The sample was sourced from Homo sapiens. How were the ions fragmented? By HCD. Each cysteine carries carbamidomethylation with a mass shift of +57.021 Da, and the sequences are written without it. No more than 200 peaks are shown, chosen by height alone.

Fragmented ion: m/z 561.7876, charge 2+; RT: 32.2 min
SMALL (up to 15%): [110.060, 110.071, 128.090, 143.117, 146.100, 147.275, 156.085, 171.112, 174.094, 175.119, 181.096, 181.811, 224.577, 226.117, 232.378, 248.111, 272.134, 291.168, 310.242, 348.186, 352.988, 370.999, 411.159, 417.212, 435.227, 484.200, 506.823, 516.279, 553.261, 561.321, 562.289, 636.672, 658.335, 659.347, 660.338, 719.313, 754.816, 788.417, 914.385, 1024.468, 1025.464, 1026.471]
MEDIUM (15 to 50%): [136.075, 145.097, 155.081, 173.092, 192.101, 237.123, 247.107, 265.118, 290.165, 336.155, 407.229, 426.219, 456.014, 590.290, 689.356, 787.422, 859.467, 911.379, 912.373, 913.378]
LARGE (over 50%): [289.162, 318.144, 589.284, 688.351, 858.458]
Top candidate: YTAVVYHNR (very high)
Mods: none | Formula: C51H75N15O14 | Mass error: -1.0 ppm | Share of listed intensity explained: 74% | Backbone bonds with an ion: 7 of 8 | From protein: Dedicator of cytokinesis protein 7 (DOCK7, Q96N67) | Residues: 616-624 | Organism: Homo sapiens
Fragment ions: {"175.119": "y1+", "289.162": "y2+", "426.219": "y3+", "589.284": "y4+", "688.351": "y5+", "787.422": "y6+", "858.458": "y7+", "265.118": "b2+", "336.155": "b3+", "435.227": "b4+", "272.134": "y2-NH3+", "247.107": "b2-H2O+", "318.144": "b3-H2O+", "417.212": "b4-H2O+", "516.279": "b5-H2O+", "237.123": "a2+", "407.229": "a4+", "143.117": "AV-CO internal", "145.097": "TA-CO internal", "155.081": "TA-H2O internal", "171.112": "AV internal", "173.092": "TA internal", "110.071": "imm(H)", "136.075": "imm(Y)", "146.100": "TA-CO internal iso1", "156.085": "TA-H2O internal iso1", "174.094": "TA internal iso1", "248.111": "b2-H2O+ iso1", "290.165": "y2+ iso1", "291.168": "y2+ iso2", "590.290": "y4+ iso1", "689.356": "y5+ iso1", "859.467": "y7+ iso1"}